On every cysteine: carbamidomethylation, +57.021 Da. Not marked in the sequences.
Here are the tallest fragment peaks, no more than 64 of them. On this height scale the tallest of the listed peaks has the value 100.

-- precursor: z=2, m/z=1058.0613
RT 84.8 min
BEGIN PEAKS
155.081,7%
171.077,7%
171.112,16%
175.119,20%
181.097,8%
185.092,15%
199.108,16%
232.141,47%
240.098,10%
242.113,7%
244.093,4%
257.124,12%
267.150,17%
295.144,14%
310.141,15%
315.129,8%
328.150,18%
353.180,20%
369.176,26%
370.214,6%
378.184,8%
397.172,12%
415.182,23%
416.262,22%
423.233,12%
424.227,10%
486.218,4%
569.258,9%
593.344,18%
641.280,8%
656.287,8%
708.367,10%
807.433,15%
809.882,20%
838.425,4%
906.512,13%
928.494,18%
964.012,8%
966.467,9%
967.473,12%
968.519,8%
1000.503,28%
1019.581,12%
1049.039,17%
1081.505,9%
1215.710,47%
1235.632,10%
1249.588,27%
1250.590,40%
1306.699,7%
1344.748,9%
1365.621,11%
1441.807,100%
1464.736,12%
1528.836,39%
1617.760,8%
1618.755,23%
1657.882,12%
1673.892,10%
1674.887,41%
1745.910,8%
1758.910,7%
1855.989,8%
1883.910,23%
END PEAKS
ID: TSAPTESPEPVLVVDYAALR 90%
Monoisotopic mass: 2114.0895 Da
Protein match: Flagellar motor protein (MXAN_4440, Q1D412)
Measured neutral mass: 2114.108 Da
Stretches of unproven order: T1-S2, P10-V11, Y16-L19
Assigned peaks:
* 1441.807 = y13
* 1215.710 = y11
* 1528.836 = y14
* 415.182 = internal PTES
* 175.119 = y1
* 593.344 = y5
* 928.494 = y17^2+
* 328.150 = internal PTE
* 1049.039 = parent-18^2+
* 807.433 = y7
* 310.141 = internal PTE-18
* 906.512 = y8
* 1657.882 = y15
* 1019.581 = y9
* 708.367 = y6
* 1344.748 = y12
* 569.258 = b6-18
* 964.012 = y18^2+
* 641.280 = internal PTESPE
* 1855.989 = y17
* 656.287 = b7-18
* 242.113 = b3-18
* 171.077 = b2-18
* 1758.910 = y16

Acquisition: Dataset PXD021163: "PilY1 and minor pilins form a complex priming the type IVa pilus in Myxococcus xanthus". The sample was taken from Myxococcus xanthus DK 1622. Sample conditions: strain: DK1622 derivative. Protein digestion was performed with trypsin. What were the spectra measured on? Q Exactive.